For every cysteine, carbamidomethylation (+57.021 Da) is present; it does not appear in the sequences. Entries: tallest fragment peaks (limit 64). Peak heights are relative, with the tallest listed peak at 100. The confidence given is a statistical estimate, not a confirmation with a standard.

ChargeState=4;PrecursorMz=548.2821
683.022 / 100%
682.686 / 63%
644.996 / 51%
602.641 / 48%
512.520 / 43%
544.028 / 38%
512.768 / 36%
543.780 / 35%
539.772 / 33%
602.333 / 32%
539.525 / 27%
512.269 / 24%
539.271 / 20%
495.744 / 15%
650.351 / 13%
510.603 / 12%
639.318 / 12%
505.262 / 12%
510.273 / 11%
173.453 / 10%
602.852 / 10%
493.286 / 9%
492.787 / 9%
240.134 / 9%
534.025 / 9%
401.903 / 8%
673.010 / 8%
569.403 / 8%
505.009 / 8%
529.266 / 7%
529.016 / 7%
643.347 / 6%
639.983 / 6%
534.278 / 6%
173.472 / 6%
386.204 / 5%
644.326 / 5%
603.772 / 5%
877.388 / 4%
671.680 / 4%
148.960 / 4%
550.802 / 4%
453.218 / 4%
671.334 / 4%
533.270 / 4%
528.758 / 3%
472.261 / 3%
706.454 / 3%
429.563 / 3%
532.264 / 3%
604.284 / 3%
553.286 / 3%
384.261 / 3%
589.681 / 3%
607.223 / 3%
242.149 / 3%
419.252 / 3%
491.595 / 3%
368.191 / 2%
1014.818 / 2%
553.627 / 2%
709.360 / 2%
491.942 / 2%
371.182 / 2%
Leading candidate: GSLQFEDKWDFMHPIVLK
Estimated probability: 99%
Elemental formula: C103H152N24O27S; Theoretical neutral mass: 2189.0979 Da; Error: +0.6 ppm; Explained intensity: 59%; Protein: Cullin-5 (Cul5, Q9D5V5); Position in protein: 11-28; Organism: Mus musculus; Measured neutral mass: 2189.099 Da; Order not shown by the fragments: D7-K8, W9-D10, P14-K18
Ions assigned: 240.134 [b3-H2O], 368.191 [b4-H2O], 386.204 [b4], 419.252 [y7++], 453.218 [b8++], 492.787 [y8++], 493.286 [y8++ iso1], 510.273 [y12+++], 510.603 [y12+++ iso1], 512.269 [y16++++], 512.520 [y16++++ iso1], 512.768 [y16++++ iso2], 533.270 [b5], 534.025 [y17++++], 534.278 [y17++++ iso1], 543.780 [parent-H2O++++], 544.028 [parent-NH3++++], 553.286 [y13+++], 569.403 [y5], 603.772 [b10++], 643.347 [y10++], 644.996 [y15+++], 682.686 [y16+++], 683.022 [y16+++ iso1], 706.454 [y6]

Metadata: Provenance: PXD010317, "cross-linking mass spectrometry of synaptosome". Sample species: Mus musculus. Conditions of this sample: run type: fraction series; strain: C57BL/6; material: hippocampus; extract: synaptosome fraction; treatment: DSSO cross-linking; fraction: SCX fraction 18. Enzyme: trypsin. Instrument = LTQ Orbitrap Elite; fragmentation = CID.